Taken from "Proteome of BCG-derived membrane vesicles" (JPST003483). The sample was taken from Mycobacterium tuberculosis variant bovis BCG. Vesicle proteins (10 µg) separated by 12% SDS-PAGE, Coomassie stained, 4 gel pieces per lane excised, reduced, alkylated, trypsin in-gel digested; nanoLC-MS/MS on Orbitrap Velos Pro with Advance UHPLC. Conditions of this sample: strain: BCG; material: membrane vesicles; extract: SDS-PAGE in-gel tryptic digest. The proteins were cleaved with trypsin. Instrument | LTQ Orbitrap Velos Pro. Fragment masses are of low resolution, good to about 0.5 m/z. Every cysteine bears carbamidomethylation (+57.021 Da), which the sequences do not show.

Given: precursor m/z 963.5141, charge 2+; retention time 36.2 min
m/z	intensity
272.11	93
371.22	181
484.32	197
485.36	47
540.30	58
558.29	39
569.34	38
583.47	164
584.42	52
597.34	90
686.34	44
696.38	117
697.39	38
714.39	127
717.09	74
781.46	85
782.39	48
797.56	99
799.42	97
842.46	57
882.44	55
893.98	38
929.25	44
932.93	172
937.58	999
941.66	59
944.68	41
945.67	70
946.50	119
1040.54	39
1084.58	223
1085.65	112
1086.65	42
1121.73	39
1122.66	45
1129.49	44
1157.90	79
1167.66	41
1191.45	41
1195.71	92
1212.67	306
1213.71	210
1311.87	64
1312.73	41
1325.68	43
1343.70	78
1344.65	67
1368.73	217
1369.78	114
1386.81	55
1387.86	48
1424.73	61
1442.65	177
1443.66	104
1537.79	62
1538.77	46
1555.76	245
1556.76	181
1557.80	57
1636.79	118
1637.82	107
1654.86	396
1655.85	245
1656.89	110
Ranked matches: {"SLDELGVQDGDTLVLVPR": 0.99}
Molecular formula: C83H140N22O30
Intensity explained: 62%
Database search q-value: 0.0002
Protein: ESX-2 secretion system protein eccD2 (eccD2, P9WNQ5)
Protein positions: 79-96
Neutral mass: 1925.014 Da
Order taken from the database: S1-L5, D9-D11, T12-L13, P17-R18
Peak identities:
272.11,y2
371.22,y3
484.32,y4
540.30,b5-H2O
558.29,b5
583.47,y5
584.42,y5 isotope
597.34,b6-H2O
686.34,a7
696.38,b7-H2O or y6
714.39,b7
797.56,y7
842.46,b8
1084.58,y10
1085.65,y10 isotope
1129.49,b11
1195.71,y11-NH3
1212.67,y11
1213.71,y11 isotope
1311.87,y12
1312.73,y12 isotope
1325.68,b13-H2O
1343.70,b13
1344.65,b13 isotope
1368.73,y13
1369.78,y13 isotope
1424.73,b14-H2O
1442.65,b14
1443.66,b14 isotope
1537.79,b15-H2O
1555.76,b15
1556.76,b15 isotope
1636.79,b16-H2O
1654.86,b16
1655.85,b16 isotope